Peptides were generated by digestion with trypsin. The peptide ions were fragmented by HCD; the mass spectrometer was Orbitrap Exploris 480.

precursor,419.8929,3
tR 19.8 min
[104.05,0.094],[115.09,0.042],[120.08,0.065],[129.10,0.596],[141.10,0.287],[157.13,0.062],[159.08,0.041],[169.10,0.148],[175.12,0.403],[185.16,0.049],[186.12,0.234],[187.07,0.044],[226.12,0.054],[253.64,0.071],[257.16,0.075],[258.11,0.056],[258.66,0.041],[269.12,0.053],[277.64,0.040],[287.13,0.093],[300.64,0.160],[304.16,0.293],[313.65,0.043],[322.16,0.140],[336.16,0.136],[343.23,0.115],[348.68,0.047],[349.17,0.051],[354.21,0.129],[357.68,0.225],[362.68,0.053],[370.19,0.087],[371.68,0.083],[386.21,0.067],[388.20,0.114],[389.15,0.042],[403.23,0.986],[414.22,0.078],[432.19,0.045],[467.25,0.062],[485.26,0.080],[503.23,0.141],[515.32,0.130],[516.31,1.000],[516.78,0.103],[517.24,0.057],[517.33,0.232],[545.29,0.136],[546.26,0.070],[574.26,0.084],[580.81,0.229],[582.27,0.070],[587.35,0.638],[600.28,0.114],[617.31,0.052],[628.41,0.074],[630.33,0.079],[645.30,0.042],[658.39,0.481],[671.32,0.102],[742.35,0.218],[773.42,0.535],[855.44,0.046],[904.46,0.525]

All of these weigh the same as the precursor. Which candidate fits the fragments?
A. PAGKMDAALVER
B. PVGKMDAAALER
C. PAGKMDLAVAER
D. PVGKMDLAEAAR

Answer: A (PAGKMDAALVER). b and y ions matched in the spectrum: 23 for A, 3 for B, 14 for C and 2 for D.

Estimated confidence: confident
Peak labels:
- 104.05: imm. M
- 141.10: a2+
- 159.08: DA-CO internal
- 169.10: b2+
- 175.12: y1+
- 186.12: GK internal
- 187.07: DA internal
- 226.12: b3+
- 257.16: AGK internal
- 258.11: DAA internal
- 258.66: y4++
- 287.13: y2-NH3+
- 300.64: b6++
- 304.16: y2+
- 336.16: b7++
- 354.21: b4+
- 362.68: b8-H2O++
- 371.68: b8++
- 386.21: y3-NH3+
- 388.20: AGKM internal
- 389.15: MDAA internal
- 403.23: y3+
- 414.22: precursor-NH3+++
- 432.19: GKMD internal
- 467.25: b5-H2O+
- 485.26: b5+
- 516.31: y4+
- 516.78: y9++
- 545.29: y10++
- 580.81: y11++
- 582.27: b6-H2O+
- 587.35: y5+
- 600.28: b6+
- 658.39: y6+
- 671.32: b7+
- 742.35: b8+
- 773.42: y7+
- 855.44: b9+
- 904.46: y8+